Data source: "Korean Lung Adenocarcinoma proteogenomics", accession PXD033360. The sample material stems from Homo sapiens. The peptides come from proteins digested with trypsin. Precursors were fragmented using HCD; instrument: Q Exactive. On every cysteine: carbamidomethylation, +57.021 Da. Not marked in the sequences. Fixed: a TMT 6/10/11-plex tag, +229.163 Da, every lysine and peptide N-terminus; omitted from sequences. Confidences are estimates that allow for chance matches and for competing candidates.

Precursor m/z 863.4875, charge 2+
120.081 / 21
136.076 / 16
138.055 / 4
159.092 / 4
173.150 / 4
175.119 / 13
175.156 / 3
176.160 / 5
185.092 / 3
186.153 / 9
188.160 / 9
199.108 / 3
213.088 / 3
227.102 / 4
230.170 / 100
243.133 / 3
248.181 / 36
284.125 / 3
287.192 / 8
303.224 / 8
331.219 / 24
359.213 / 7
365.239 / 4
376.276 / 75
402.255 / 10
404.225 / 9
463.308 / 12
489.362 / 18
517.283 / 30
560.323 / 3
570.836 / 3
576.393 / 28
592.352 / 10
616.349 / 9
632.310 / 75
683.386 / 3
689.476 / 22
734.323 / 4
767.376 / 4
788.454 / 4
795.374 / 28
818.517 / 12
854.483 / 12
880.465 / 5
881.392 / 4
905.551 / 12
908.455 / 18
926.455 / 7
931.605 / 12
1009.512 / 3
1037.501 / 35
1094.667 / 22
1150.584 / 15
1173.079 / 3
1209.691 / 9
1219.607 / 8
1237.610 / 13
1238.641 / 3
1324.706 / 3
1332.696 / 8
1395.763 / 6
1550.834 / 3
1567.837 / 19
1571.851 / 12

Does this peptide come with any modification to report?
Nope.

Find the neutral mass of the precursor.
M = (m/z − 1.00728) × 2 = 1724.960 Da.

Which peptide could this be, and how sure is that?
TADDYLELSLK
ID confidence: 99%
Competing matches: n/a

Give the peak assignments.
immonium Y	136.076
tag ion	230.170
int(LE)	243.133
a1	303.224
b1	331.219
y1	376.276
b2	402.255
y2	489.362
b3	517.283
y3	576.393
b4	632.310
y4	689.476
a5	767.376
b5	795.374
y5	818.517
precursor-H2O^2+	854.483
a6	880.465
b6	908.455
y6	931.605
b7	1037.501
y7	1094.667
b8	1150.584
y8	1209.691
b9-H2O	1219.607
b9	1237.610
b10-H2O	1332.696
y10	1395.763

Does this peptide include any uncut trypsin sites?
The peptide contains none.

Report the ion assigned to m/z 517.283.
At m/z 517.283: b3, corresponding to the first 3 residues (TAD), charge 1+.